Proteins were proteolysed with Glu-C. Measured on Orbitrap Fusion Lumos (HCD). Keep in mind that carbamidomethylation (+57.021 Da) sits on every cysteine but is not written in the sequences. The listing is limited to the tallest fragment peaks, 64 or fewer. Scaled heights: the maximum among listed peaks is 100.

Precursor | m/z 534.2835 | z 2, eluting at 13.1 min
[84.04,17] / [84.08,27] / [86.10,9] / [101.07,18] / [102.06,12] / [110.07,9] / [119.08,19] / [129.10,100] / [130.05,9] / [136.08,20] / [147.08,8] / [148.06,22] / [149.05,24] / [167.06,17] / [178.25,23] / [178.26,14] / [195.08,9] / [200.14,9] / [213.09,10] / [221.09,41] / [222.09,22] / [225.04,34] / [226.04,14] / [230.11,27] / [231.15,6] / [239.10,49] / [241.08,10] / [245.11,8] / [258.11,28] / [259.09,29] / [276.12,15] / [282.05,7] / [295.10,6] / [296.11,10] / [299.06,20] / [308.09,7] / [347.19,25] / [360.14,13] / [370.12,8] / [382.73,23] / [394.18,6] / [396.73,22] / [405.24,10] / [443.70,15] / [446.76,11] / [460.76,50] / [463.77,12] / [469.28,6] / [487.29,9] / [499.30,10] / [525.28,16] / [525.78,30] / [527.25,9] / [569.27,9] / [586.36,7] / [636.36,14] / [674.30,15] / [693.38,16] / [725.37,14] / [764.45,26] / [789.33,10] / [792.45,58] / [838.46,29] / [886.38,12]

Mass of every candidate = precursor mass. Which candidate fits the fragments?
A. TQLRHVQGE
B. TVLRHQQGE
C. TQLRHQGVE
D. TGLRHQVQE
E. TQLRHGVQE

E, peptide TQLRHGVQE. Count of matched b and y ions: 8 for A, 2 for B, 8 for C, 7 for D and 13 for E.

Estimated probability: 0.99
Annotated peaks: y1 (148.06), y2 (276.12), y5 (569.27), y6 (725.37), y7 (838.46), b2 (230.11), b4 (499.30), b5 (636.36), b6 (693.38), b6^2+ (347.19), b7 (792.45), b7^2+ (396.73), b8^2+ (460.76), y1-18 (130.05), y2-18 (258.11), y2-17 (259.09), b2-17 (213.09), a7 (764.45), parent-18^2+ (525.28), parent-17^2+ (525.78), imm E-18 (84.04), imm L/I (86.10), imm Q (101.07), imm E (102.06), imm H (110.07)